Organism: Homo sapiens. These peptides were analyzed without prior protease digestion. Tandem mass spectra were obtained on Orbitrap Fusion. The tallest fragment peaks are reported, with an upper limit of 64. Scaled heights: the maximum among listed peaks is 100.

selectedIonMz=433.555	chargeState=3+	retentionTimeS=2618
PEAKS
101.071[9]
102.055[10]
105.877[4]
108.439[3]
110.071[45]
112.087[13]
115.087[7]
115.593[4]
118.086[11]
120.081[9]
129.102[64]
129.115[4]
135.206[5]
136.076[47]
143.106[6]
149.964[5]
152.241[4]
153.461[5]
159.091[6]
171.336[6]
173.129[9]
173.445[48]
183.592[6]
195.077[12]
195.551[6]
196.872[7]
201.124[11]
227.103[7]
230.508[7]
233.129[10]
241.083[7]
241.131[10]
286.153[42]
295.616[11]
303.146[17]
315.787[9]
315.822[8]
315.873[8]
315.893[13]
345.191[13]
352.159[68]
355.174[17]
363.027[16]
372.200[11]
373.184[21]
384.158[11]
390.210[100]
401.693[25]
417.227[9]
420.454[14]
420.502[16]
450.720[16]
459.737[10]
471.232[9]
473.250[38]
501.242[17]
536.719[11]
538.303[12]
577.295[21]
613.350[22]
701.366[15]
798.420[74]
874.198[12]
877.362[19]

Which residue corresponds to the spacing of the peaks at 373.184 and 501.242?
The distance between the peaks is 128.058, which fits the residue mass of glutamine (Q), 128.059.

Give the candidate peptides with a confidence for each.
RESQPYRYTV (confident)

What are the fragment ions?
- 101.07: imm. Q
- 102.06: imm. E
- 112.09: imm. R-NH3
- 118.09: y1
- 129.12: a1
- 136.08: imm. Y
- 201.12: y2-H2O
- 286.15: b2
- 345.19: a3
- 355.17: b3-H2O
- 373.18: b3
- 417.23: int PYR
- 450.72: b7-NH3²⁺
- 473.25: a4
- 501.24: b4
- 538.30: y4
- 701.37: y5
- 798.42: y6